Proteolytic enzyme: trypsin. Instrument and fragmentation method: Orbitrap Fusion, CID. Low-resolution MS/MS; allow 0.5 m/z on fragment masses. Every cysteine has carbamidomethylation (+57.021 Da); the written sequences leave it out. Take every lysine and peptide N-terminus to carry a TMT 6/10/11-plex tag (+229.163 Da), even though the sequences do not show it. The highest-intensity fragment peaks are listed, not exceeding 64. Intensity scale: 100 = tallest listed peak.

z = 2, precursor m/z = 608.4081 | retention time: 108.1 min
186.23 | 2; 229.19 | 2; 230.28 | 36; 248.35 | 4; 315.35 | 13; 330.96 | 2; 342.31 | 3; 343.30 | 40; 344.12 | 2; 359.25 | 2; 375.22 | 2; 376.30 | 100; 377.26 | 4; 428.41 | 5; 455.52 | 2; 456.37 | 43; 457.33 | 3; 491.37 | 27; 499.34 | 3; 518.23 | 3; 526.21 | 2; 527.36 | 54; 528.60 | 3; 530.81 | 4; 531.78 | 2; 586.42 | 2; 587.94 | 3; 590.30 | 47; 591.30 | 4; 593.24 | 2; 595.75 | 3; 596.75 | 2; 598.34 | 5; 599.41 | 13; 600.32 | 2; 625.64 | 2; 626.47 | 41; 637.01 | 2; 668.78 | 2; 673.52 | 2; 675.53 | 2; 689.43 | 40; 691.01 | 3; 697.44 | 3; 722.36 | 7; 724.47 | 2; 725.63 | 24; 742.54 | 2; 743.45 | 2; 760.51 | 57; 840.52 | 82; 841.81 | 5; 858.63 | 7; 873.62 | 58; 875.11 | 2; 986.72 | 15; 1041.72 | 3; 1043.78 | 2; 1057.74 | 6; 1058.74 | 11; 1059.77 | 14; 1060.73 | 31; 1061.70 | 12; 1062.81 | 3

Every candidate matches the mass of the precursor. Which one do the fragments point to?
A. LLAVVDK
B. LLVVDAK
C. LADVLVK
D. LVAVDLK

A. Matched b and y ions per candidate: 12 for A, 7 for B, 6 for C and 4 for D.

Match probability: 99%
Annotated peaks:
- y1, 376.30
- y2, 491.37
- y3, 590.30
- y4, 689.43
- y5, 760.51
- y6, 873.62
- b1, 343.30
- b2, 456.37
- b3, 527.36
- b4, 626.47
- b5, 725.63
- b6, 840.52
- y5-H2O, 742.54
- a1, 315.35
- a2, 428.41
- a3, 499.34
- prec-H2O 2+, 599.41
- y1 M+1, 377.26
- b2 M+1, 457.33
- y3 M+1, 591.30